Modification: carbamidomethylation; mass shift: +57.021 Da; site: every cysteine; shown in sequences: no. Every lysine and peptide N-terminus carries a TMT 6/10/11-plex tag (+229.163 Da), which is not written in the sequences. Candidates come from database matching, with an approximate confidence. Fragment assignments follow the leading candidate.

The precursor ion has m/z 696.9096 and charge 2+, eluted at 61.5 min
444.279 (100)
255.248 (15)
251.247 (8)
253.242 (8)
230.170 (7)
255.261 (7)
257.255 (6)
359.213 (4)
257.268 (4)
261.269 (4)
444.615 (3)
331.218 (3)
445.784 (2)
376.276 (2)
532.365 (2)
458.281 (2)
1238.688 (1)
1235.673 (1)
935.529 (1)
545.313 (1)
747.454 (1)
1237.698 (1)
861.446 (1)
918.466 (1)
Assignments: 376.276 (y1 +K), 532.365 (y3 +GV), 747.454 (y5 +SQ), 935.529 (y7 +ST), 359.213 (b1 +E), 458.281 (b2 +V), 545.313 (b3 +S), 861.446 (b6 +TSQ), 918.466 (b7 +G), 331.218 (a1), 230.170 (intact tag)
Potential peptides:
  EVSTSQGVK [90%]
Elemental formula: C54[13C]8H107N13[15N]2O20
Precursor error: +1.5 ppm
Share of listed intensity explained: 14%
Stretches of unproven order: S5-Q6

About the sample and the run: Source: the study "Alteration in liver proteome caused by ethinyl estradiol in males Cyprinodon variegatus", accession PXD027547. organism=Cyprinodon variegatus. Experimental condition: run type: fraction series; material: liver; sex: male; TMT mix: 5 ethinyl estradiol 100 ng/L pools and 5 solvent control (DMSO) pools; time: 7 days exposure. The protein sample was treated with trypsin for digestion. Acquired on LTQ Orbitrap Elite.